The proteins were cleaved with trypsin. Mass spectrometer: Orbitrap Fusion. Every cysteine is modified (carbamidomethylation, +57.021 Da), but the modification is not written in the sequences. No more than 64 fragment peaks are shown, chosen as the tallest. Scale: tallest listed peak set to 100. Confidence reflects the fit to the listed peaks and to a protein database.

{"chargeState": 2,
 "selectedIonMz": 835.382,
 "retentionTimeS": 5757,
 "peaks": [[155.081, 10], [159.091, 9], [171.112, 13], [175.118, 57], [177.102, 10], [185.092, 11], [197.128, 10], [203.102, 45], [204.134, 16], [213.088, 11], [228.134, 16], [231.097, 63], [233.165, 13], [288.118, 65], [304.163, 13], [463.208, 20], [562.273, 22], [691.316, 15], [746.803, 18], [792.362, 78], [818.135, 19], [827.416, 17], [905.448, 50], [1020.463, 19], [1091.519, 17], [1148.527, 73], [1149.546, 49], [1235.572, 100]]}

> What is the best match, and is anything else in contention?
TEGFSGADITEVCQR [almost certain, 99%]

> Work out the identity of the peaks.
175.12 = y1, 203.10 = a2, 213.09 = b2-H2O, 231.10 = b2, 288.12 = b3, 463.21 = y3, 562.27 = y4, 691.32 = y5, 792.36 = y6, 905.45 = y7, 1020.46 = y8, 1091.52 = y9, 1148.53 = y10, 1235.57 = y11

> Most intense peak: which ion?
Ion: y11. m/z: 1235.572. Corresponds to the last 11 residues (SGADITEVCQR), charge 1+.